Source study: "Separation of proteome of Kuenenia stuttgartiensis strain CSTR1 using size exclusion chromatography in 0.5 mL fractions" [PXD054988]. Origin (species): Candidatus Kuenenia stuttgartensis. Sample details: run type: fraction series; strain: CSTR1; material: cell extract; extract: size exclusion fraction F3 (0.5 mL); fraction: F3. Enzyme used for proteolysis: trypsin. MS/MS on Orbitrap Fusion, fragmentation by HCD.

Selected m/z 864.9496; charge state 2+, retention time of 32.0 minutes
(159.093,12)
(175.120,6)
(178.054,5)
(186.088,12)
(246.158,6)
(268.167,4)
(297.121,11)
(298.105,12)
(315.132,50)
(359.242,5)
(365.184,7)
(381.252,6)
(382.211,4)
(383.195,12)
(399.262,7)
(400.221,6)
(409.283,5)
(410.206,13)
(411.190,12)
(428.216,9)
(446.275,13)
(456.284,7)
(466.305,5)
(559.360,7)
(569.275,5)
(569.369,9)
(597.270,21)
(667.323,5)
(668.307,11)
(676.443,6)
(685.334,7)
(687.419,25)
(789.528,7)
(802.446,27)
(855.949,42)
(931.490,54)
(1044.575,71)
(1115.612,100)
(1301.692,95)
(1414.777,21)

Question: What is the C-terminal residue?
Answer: Arginine, written R.

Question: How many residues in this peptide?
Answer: Its length is 15 residues.

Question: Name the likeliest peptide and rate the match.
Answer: QGEIWALEDQLSLAR
Est. probability: 0.99

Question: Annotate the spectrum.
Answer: 159.093 [Imm-W] | 175.120 [y1] | 186.088 [b2] | 246.158 [y2] | 297.121 [b3-H2O] | 298.105 [b3-NH3] | 315.132 [b3] | 359.242 [y3] | 400.221 [a4] | 410.206 [b4-H2O] | 411.190 [b4-NH3] | 428.216 [b4] | 446.275 [y4] | 559.360 [y5] | 597.270 [b5-NH3] | 667.323 [b6-H2O] | 668.307 [b6-NH3] | 685.334 [b6] | 687.419 [y6] | 802.446 [y7] | 855.949 [p-H2O²⁺] | 931.490 [y8] | 1044.575 [y9] | 1115.612 [y10] | 1301.692 [y11] | 1414.777 [y12]

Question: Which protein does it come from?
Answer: Uncharacterized protein (KsCSTR_14590, Q1Q1C8, Kuenenia stuttgartiensis), residues 119 to 133.

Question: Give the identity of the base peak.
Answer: Assignment for m/z 1115.612: y10, i.e. the last 10 residues (ALEDQLSLAR), charge 1+.